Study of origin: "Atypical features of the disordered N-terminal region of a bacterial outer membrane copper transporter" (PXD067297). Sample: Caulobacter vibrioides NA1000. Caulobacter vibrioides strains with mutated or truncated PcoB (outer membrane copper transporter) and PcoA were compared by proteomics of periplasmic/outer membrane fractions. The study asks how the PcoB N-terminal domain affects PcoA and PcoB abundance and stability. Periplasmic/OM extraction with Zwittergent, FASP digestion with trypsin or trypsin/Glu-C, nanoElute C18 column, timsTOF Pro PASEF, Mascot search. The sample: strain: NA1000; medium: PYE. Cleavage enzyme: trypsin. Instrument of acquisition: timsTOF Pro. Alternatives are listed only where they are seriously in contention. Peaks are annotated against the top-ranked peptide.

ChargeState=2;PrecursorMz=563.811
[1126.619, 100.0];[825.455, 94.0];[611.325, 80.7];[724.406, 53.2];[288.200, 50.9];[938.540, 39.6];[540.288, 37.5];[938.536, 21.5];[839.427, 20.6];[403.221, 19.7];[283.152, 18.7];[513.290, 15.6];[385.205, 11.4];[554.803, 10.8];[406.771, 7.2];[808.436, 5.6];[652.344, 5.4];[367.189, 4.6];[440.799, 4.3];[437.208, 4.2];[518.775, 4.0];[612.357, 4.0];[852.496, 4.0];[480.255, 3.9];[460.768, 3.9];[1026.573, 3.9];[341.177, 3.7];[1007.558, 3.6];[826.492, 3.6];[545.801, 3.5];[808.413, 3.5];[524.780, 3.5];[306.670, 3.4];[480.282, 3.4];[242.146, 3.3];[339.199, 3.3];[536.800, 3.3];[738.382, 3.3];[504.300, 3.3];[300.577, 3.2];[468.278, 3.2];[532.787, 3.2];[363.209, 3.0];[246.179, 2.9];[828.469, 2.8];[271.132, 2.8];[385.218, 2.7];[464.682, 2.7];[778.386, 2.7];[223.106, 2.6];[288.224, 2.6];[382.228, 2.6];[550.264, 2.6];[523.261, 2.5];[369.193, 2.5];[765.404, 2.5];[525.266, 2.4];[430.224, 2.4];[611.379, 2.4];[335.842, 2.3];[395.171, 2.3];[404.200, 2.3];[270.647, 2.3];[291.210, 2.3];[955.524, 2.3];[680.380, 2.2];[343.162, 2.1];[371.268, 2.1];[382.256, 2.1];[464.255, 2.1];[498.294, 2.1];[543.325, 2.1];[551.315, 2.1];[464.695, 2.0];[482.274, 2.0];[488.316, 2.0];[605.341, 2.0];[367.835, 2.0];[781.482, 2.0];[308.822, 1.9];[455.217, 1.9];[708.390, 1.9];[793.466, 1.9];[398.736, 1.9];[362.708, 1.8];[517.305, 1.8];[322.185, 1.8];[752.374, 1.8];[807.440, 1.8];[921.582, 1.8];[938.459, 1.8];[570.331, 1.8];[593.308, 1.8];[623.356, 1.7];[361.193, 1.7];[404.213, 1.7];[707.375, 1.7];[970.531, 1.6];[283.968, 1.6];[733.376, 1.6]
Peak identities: 288.200 (y2), 322.185 (LAH internal), 362.708 (b7++), 385.205 (b4-H2O), 385.218 (y3-H2O), 403.221 (b4), 460.768 (y8-H2O++), 498.294 (b5-H2O), 513.290 (y9++), 523.261 (y4-NH3), 540.288 (y4), 554.803 (precursor-H2O++), 593.308 (y5-H2O), 611.325 (y5), 707.375 (y6-NH3), 724.406 (b7), 807.440 (y7-H2O), 808.436 (y7-NH3), 825.455 (y7), 839.427 (b8), 938.540 (y8), 1007.558 (y9-H2O), 1126.619 (precursor)
Best candidate: TSLTLAHDLR, near certain, 99%
Formula: C48H83N15O16
Protein: Riboflavin biosynthesis protein RibD (CCNA_00929, A0A0H3C5Y7)
Residues: 196-205
Species: Caulobacter vibrioides
Precursor neutral mass: 1125.607 Da
Termini: one end was not made by the enzyme